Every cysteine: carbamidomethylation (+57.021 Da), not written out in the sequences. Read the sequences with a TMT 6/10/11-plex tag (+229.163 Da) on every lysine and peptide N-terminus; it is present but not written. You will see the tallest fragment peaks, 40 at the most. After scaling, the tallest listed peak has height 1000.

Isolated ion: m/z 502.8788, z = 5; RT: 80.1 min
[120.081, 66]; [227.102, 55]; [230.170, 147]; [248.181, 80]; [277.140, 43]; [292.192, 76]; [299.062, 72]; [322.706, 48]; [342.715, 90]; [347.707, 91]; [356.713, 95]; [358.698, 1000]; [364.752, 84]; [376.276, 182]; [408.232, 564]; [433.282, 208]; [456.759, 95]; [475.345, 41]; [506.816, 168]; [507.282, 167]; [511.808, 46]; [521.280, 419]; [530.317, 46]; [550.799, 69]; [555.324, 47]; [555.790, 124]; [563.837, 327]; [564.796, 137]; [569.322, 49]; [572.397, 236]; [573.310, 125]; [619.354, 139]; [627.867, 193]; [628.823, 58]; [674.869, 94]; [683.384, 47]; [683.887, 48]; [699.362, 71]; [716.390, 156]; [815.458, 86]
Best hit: RNTDVPESQQNFHRPVK, confident, 99%
Modifications: only the fixed ones | Error: +0.8 ppm | Explained intensity: 80% | Cleavages seen: 13 of 16 | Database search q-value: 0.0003 | Protein's organism: Homo sapiens | Residues the ladder does not order: R1-D4
Peak annotations:
* 376.276 = y1
* 475.345 = y2
* 572.397 = y3
* 364.752 = y4 2+
* 433.282 = y5 2+
* 506.816 = y6 2+
* 563.837 = y7 2+
* 627.867 = y8 2+
* 716.390 = b4
* 358.698 = b4 2+
* 815.458 = b5
* 408.232 = b5 2+
* 456.759 = b6 2+
* 521.280 = b7 2+
* 564.796 = b8 2+
* 628.823 = b9 2+
* 555.324 = y7-NH3 2+
* 619.354 = y8-NH3 2+
* 683.384 = y9-NH3 2+
* 699.362 = b4-NH3
* 555.790 = b8-H2O 2+
* 227.102 = internal PE
* 120.081 = immonium F
* 230.170 = whole tag
* 683.887 = y9-NH3 2+ M+1

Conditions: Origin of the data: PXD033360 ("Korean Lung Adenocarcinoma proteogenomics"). Sample: Homo sapiens. Experimental condition: material: lung tissue; clinical group: never-smoker lung adenocarcinoma without EGFR or ALK alteration; extract: tryptic peptides, high-pH reversed-phase fraction, global proteome; fraction: 10. Protein cleavage by trypsin. Spectra were acquired by HCD fragmentation; the instrument was Q Exactive.